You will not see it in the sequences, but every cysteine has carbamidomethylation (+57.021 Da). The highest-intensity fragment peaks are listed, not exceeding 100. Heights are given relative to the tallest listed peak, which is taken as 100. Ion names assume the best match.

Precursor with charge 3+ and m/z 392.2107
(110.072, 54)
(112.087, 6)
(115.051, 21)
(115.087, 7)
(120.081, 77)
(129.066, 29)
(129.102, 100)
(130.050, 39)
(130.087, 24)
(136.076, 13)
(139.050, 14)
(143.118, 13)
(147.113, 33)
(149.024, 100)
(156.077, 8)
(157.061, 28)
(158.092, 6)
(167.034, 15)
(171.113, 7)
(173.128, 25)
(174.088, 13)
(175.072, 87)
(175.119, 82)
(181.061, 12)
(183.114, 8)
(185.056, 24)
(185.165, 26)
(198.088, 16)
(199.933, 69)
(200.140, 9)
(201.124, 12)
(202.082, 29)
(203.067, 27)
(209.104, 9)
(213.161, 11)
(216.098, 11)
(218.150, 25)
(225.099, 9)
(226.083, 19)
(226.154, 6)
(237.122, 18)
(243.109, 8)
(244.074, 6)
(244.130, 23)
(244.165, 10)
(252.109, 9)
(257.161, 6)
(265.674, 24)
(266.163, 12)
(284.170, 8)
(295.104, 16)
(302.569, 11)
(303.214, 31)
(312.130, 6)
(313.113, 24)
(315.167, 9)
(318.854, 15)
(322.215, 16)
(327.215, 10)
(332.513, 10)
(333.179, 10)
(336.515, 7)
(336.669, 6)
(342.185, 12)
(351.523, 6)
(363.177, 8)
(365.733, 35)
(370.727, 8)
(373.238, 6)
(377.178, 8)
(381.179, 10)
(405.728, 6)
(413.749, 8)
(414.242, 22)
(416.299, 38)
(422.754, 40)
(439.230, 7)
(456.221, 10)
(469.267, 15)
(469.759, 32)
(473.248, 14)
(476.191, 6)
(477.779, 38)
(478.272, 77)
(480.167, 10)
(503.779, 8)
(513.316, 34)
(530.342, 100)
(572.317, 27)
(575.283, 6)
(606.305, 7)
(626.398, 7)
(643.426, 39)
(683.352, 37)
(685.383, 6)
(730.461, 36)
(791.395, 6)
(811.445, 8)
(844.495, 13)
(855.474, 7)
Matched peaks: 175.119 (y_1), 303.214 (y_2), 416.299 (y_3), 530.342 (y_4), 265.674 (y_4^2), 643.426 (y_5), 322.215 (y_5^2), 730.461 (y_6), 365.733 (y_6^2), 844.495 (y_7), 422.754 (y_7^2), 203.067 (b_2), 158.092 (y_1-NH3), 200.140 (y_3-NH3^2), 513.316 (y_4-NH3), 257.161 (y_4-NH3^2), 626.398 (y_5-NH3), 413.749 (y_7-H2O^2), 414.242 (y_7-NH3^2), 477.779 (y_8-H2O^2), 478.272 (y_8-NH3^2), 185.056 (b_2-H2O), 313.113 (b_3-H2O), 175.072 (a_2), 315.167 (internal NSL), 112.087 (Imm-R-NH3)
First choice: DSQNSLNLKR - almost certain, 99%
Modified residues: none | Calculated mass: 1173.6102 Da | Cleavages seen: 8 of 9 | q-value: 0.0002 | Measured neutral mass: 1173.610 Da

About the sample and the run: The sample derives from Tenebrio molitor. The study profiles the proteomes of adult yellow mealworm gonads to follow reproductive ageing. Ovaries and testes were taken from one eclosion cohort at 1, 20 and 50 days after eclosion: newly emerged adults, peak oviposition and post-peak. Sample details: material: ovary; time: 1 days post-eclosion. Proteins were digested with trypsin. Mass spectrometer Q Exactive HF, fragmentation HCD.